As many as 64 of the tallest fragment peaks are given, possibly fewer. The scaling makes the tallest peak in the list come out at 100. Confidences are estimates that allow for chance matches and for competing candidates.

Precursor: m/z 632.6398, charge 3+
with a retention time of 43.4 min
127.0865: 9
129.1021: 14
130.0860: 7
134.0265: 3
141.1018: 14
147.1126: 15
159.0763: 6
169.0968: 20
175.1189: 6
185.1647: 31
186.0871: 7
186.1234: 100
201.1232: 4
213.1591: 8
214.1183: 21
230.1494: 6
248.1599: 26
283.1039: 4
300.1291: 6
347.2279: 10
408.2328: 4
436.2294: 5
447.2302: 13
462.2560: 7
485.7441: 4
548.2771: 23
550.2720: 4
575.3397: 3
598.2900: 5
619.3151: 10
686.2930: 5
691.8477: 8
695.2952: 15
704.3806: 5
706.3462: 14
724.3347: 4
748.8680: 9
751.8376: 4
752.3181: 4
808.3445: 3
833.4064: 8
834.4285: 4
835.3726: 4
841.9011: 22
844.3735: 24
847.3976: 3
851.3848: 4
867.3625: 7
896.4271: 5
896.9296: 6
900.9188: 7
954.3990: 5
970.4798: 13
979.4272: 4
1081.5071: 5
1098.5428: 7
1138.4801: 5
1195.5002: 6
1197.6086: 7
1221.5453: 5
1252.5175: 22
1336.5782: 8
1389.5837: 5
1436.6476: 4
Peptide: NVGENGQVQHEEIDVTK (confidence 99%)
Share of listed intensity explained: 47%
Bonds covered: 12 of 16
Protein's organism: Marchantia polymorpha
Neutral mass: 1894.898 Da
Matched peaks:
127.0865: 9 <n/a>
129.1021: 14 <y1-H2O>
130.0860: 7 <y1-NH3>
134.0265: 3 <n/a>
141.1018: 14 <n/a>
147.1126: 15 <y1>
159.0763: 6 <n/a>
169.0968: 20 <n/a>
175.1189: 6 <n/a>
185.1647: 31 <n/a>
186.0871: 7 <internal GQ>
186.1234: 100 <a2>
201.1232: 4 <internal VT>
213.1591: 8 <n/a>
214.1183: 21 <b2>
230.1494: 6 <y2-H2O>
248.1599: 26 <y2>
283.1039: 4 <n/a>
300.1291: 6 <internal NGQ>
347.2279: 10 <y3>
408.2328: 4 <n/a>
436.2294: 5 <n/a>
447.2302: 13 <n/a>
462.2560: 7 <y4>
485.7441: 4 <y8++>
548.2771: 23 <n/a>
550.2720: 4 <n/a>
575.3397: 3 <y5>
598.2900: 5 <n/a>
619.3151: 10 <n/a>
686.2930: 5 <n/a>
691.8477: 8 <y12++>
695.2952: 15 <n/a>
704.3806: 5 <y6>
706.3462: 14 <n/a>
724.3347: 4 <n/a>
748.8680: 9 <y13++>
751.8376: 4 <n/a>
752.3181: 4 <n/a>
808.3445: 3 <n/a>
833.4064: 8 <n/a>
834.4285: 4 <n/a>
835.3726: 4 <n/a>
841.9011: 22 <y15++>
844.3735: 24 <n/a>
847.3976: 3 <n/a>
851.3848: 4 <n/a>
867.3625: 7 <n/a>
896.4271: 5 <n/a>
896.9296: 6 <n/a>
900.9188: 7 <n/a>
954.3990: 5 <n/a>
970.4798: 13 <y8>
979.4272: 4 <n/a>
1081.5071: 5 <y9-NH3>
1098.5428: 7 <y9>
1138.4801: 5 <n/a>
1195.5002: 6 <n/a>
1197.6086: 7 <y10>
1221.5453: 5 <n/a>
1252.5175: 22 <n/a>
1336.5782: 8 <n/a>
1389.5837: 5 <n/a>
1436.6476: 4 <n/a>

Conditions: Taxonomy: Marchantia polymorpha. Proteolysis: trypsin. Mass spectrometer Orbitrap Exploris 480, fragmentation HCD.